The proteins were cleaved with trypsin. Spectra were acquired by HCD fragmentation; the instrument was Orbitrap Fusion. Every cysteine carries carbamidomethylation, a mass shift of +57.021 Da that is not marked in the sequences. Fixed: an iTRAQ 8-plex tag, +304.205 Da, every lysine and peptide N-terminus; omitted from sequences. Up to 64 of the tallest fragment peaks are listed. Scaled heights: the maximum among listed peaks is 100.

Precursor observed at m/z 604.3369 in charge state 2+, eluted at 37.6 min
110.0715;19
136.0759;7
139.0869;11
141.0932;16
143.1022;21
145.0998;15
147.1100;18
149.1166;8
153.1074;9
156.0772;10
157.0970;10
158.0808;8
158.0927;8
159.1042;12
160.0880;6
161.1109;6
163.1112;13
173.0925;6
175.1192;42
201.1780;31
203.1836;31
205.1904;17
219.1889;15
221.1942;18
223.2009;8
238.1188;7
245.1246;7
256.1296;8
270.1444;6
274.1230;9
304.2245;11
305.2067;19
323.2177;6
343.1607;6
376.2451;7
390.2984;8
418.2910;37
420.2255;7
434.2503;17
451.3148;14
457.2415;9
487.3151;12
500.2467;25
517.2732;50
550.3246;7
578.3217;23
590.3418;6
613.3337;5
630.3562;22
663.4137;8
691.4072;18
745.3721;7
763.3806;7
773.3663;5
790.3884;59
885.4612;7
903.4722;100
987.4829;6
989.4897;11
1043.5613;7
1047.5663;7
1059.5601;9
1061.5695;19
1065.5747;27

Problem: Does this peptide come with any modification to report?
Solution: No, none to report.

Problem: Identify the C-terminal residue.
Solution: Arginine (R)

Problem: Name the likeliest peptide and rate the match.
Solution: LCLPSASR, 0.99

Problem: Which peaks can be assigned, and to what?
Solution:
| m/z | ion |
|---|---|
| 790.3884 | y7 |
| 517.2732 | y5 |
| 175.1192 | y1 |
| 418.2910 | b1 |
| 500.2467 | y5-NH3 |
| 578.3217 | b2 |
| 630.3562 | y6 |
| 691.4072 | b3 |
| 256.1296 | int. PSA |
| 390.2984 | a1 |
| 663.4137 | a3 |
| 158.0927 | y1-NH3 |
| 550.3246 | a2 |
| 245.1246 | y2-NH3 |
| 238.1188 | int. PSA-H2O |
| 420.2255 | y4 |
| 343.1607 | int. PSAS |
| 613.3337 | y6-NH3 |
| 773.3663 | y7-NH3 |

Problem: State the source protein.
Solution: Immunoglobulin-like and fibronectin type III domain-containing protein 1 (A0A8D0MV62), residues 608 to 615; number of other genes with the same peptide: 6.

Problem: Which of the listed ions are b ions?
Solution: b1, b2 and b3.

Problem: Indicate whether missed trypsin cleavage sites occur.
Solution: No missed cleavages.